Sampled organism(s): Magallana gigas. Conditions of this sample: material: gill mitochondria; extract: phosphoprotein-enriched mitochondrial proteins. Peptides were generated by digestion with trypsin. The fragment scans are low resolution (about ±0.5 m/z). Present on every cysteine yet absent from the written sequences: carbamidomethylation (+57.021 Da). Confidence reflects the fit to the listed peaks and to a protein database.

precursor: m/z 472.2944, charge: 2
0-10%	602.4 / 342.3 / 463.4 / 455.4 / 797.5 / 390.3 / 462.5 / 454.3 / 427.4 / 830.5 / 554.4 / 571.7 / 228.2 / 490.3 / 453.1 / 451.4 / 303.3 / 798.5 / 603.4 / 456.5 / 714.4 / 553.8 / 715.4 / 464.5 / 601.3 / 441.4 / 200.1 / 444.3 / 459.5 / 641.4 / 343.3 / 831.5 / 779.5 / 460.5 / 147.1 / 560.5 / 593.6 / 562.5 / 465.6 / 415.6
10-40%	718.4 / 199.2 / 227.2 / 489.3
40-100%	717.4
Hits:
1) LLDIVSGVK | 0.99
Precursor mass error: -0.8 ppm; Backbone bonds with an ion: 7 of 8; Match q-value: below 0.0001
Ions assigned:
199.2,a2
227.2,b2
303.3,y3
342.3,b3
390.3,y4
427.4,a4
455.4,b4
456.5,b4 13C
463.4,prec-H2O++
489.3,y5
490.3,y5 13C
554.4,b5
602.4,y6
603.4,y6 13C
717.4,y7
718.4,y7 13C
797.5,b8
798.5,b8 13C
830.5,y8
831.5,y8 13C